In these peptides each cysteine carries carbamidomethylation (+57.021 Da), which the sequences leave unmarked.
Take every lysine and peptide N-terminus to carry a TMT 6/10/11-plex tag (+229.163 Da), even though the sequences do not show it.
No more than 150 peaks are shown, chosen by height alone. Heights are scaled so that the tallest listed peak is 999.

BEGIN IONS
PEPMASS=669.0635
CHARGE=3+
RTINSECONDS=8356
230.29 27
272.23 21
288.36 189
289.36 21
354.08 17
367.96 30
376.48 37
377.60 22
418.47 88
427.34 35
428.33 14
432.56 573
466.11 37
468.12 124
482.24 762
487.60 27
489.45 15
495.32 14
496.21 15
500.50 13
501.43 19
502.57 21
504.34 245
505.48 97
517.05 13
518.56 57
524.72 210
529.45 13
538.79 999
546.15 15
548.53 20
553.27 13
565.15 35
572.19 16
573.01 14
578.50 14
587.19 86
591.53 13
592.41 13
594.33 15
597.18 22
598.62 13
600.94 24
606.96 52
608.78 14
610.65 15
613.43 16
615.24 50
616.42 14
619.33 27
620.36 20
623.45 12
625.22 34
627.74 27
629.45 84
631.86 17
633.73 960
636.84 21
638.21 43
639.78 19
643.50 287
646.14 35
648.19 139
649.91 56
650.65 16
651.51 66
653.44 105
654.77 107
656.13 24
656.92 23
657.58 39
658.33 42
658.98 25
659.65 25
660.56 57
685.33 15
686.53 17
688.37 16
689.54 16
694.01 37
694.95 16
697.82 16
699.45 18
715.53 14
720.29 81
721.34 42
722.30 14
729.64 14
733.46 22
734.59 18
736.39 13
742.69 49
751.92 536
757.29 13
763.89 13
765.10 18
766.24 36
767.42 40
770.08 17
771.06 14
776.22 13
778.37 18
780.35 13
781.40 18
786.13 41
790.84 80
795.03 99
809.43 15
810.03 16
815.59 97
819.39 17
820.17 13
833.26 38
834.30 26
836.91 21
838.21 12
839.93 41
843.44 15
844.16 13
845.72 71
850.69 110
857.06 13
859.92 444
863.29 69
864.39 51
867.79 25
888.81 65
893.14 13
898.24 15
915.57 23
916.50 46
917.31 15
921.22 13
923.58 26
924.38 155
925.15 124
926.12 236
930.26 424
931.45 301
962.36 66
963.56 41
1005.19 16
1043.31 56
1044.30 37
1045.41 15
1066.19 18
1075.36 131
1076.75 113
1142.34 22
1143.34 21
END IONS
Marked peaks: y2+ = 288.36, y4+ = 504.34, y5+ = 619.33, y6+ = 720.29, y7+ = 833.26, y8+ = 930.26, b3++ = 432.56, b4++ = 482.24, b5++ = 538.79, b6++ = 587.19, b7++ = 643.50, b8++ = 694.01, b9++ = 751.92, b10++ = 795.03, b11++ = 859.92, b11-H2O++ = 850.69, y4+ isotope = 505.48, y6+ isotope = 721.34, y7+ isotope = 834.30, y8+ isotope = 931.45
Candidate sequences:
1. FKEVIPITDSELR - 0.99
Mods: only the fixed ones | Formula: C86[13C]8H155N19[15N]2O26 | Calculated mass: 2004.1661 Da | Matched intensity: 49% | Backbone bonds with an ion: 9 of 12 | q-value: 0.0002 | Source protein: Serine/threonine-protein phosphatase 4 regulatory subunit 3B (PPP4R3B, Q5MIZ7) | Residues: 248-260 | Species: Homo sapiens | Measured neutral mass: 2004.169 Da | Residues the ladder does not order: F1-E3, L12-R13

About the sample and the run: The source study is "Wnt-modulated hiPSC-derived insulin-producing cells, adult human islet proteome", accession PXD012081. Sample from Homo sapiens. Recorded for this sample: run type: fraction series; material: hiPSC-derived pancreatic endocrine cells and adult pancreatic islets (mixed in TMT pool); extract: basic pH reversed-phase peptide fraction. Proteins were digested with trypsin. The instrument in this experiment was Orbitrap Fusion; ions were fragmented by CID. Fragments were measured at unit resolution, so match them within 0.5 m/z.